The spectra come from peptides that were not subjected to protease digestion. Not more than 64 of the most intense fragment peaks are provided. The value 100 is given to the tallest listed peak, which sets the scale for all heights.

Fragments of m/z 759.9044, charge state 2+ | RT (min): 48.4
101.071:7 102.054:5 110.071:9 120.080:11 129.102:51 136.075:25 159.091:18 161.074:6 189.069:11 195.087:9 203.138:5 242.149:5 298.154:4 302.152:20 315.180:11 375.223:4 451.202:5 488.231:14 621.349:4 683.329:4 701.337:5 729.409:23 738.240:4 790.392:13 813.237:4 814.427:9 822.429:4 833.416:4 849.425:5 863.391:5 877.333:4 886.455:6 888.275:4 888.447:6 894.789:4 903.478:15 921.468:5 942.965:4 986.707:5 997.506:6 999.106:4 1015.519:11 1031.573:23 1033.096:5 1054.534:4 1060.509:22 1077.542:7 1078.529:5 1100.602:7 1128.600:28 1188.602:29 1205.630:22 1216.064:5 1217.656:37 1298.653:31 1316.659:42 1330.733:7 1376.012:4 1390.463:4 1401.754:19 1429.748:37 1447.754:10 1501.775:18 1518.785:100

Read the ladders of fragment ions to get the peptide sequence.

The precursor sits at m/z 759.9044 with charge 2+, so the neutral mass is 1517.794 Da.

Series: y; read from: C-terminus; start: water plus a proton (19.018):
y2 203.138: +184.120 = possibly A + L/I
y? 790.392: +587.254 = a gap of unknown composition
y? 903.478: +113.086 = L/I
y? 1031.573: +128.095 = K
y? 1217.656: +186.083 = W
y? 1330.733: +113.077 = L/I
Last y -> MH+ (whole peptide): 188.07 = possibly G + M, or S + T

Beginning at a proton (1.007), read the b ions from the N-terminus:
b2 189.069: +188.062 = possibly G + M, or S + T
b3 302.152: +113.083 = L/I
b4 488.231: +186.079 = W
b6 729.409: +241.178 = possibly K + L/I
b? 1060.509: +331.100 = a gap of unknown composition
b? 1188.602: +128.093 = K
b? 1316.659: +128.057 = Q
b? 1429.748: +113.089 = L/I
Last b ion to MH+ minus water: 71.04 = A

Reading, N- to C-terminus: [188.062 Da]LWKL[331.100 Da]KQLA (unresolved stretches are given as masses). I and L are not distinguished.

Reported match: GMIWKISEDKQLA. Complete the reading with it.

The gap of 188.062 is GM, calculated 188.062.
The gap of 331.100 is SED, calculated 331.102.
Peptide mass: 1517.791 Da (calculated).

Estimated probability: 0.99
What each peak is: y2 (203.14); y7 (790.39); y8 (903.48); y9 (1031.57); y10 (1217.66); y11 (1330.73); b2 (189.07); b3 (302.15); b4 (488.23); b6 (729.41); b9 (1060.51); b10 (1188.60); b11 (1316.66); b12 (1429.75); y8-NH3 (886.46); b11-H2O (1298.65); a2 (161.07); a12 (1401.75); precursor (1518.79); int. QL (242.15); int. WK (315.18); Imm-Q (101.07); Imm-E (102.05); Imm-W (159.09)